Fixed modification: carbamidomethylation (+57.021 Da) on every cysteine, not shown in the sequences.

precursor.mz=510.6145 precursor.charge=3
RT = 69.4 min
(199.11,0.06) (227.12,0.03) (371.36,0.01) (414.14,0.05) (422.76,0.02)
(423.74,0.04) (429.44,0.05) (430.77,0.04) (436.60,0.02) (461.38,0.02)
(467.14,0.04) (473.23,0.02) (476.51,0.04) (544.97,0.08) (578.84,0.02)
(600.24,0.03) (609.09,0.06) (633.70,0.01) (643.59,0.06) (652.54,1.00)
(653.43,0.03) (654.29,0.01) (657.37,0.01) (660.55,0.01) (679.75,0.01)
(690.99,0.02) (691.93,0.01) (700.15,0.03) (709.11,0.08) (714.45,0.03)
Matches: {"LLSQIDATRIRDE": "99%"}
PTMs: none
Formula: C64H112N20O23
Monoisotopic mass: 1528.8209 Da
Mass error: +0.5 ppm
Explained intensity: 70%
Bonds covered: 5 of 12
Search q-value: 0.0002
Source protein: Uncharacterized protein C12G12.07c (SPAC12G12.07c, Q09871)
Order not fixed by the main ion series: I5-D6, A7-E13
Interpreted peaks:
a2: 199.11
b2: 227.12
y7++: 430.77
y9++: 544.97
y10++: 609.09
y11++: 652.54
y12++: 709.11

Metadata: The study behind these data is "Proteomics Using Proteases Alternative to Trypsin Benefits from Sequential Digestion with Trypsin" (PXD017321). Biological source: Schizosaccharomyces pombe OY26. Sample conditions: strain: oy26; material: whole cell lysate; extract: in-gel digest with GluC. The proteins had been digested by Glu-C. Spectra were recorded on LTQ Orbitrap Elite using CID fragmentation. Fragments were measured at unit resolution, so match them within 0.5 m/z.